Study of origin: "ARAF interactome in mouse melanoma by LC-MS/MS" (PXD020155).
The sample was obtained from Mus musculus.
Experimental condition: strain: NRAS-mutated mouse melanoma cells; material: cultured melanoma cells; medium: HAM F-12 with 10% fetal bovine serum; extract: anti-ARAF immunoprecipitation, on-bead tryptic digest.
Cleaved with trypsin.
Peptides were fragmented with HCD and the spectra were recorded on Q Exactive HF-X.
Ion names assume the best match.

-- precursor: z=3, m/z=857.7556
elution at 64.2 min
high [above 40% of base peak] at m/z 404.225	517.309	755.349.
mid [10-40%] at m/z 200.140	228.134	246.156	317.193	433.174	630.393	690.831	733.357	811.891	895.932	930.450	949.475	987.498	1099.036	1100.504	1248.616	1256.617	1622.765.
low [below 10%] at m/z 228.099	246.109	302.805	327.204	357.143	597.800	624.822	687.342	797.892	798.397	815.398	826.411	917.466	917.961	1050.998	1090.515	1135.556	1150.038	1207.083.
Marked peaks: 246.156 [y2 +AR] | 317.193 [y3 +A] | 404.225 [y4 +S] | 517.309 [y5 +L] | 630.393 [y6 +L] | 949.475 [y9 +PAC[Trioxidation]] | 1207.083 [y22^2] | 246.109 [b3 +SAS] | 597.800 [b11^2] | 690.831 [b13^2 +AD] | 755.349 [b14^2 +E] | 1622.765 [b15 +L] | 811.891 [b15^2] | 895.932 [b17^2 +PA] | 228.099 [b3-H2O] | 357.143 [b4-H2O] | 433.174 [LPAC[Trioxidation] internal]
Proposed sequence: SASEPSLHRTQADELPAC[Trioxidation]LLSAAR
Reliability: high, 90%
Modifications: trioxidation on C18; Chemical formula: C105H175N33O40S; Monoisotopic mass: 2570.2395 Da; Precursor mass error: +2.1 ppm; Intensity explained: 66%; Cleavages seen: 12 of 23; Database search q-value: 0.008; Protein's organism: Mus musculus; Stretches of unproven order: S1-A2, E4-Q11, A12-D13, P16-A17, A23-R24